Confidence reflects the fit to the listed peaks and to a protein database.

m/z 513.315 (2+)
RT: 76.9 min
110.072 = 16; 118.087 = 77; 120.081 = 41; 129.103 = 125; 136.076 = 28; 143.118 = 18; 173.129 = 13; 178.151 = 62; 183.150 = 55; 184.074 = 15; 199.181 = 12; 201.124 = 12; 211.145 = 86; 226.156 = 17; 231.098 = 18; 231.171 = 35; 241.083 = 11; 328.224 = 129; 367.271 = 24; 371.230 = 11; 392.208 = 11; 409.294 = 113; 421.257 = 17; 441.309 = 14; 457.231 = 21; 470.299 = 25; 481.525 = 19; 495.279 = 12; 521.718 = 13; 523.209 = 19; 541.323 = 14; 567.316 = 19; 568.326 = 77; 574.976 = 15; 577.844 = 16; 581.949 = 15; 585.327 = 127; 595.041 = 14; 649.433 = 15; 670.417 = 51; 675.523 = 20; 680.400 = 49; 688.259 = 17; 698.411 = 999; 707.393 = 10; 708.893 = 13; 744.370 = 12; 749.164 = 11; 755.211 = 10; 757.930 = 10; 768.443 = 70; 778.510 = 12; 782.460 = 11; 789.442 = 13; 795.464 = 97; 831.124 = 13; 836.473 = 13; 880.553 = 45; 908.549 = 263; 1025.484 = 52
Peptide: KLEVDIPLV
How sure: 0.99
Other contenders: none close
Modified residues: none | Chemical formula: C48H84N10O14 | Calculated mass: 1024.6168 Da | Bond coverage: 6 of 8 | Taxon: Homo sapiens | Stretches of unproven order: K1-E3
Peak identities: 118.087 y1, 183.150 internal IP-CO, 211.145 internal IP, 231.171 y2, 328.224 y3, 371.230 b3, 441.309 y4, 457.231 internal LEVD, 470.299 b4, 567.316 b5-H2O, 585.327 b5, 670.417 a6, 680.400 b6-H2O, 698.411 b6, 795.464 b7, 880.553 a8, 908.549 b8

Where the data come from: The sample was sourced from Homo sapiens. Conditions of this sample: strain: HCT116; material: colon cancer cells. Keep in mind that nobody digested this sample with a protease before measuring it. These spectra were measured on Orbitrap Fusion Lumos.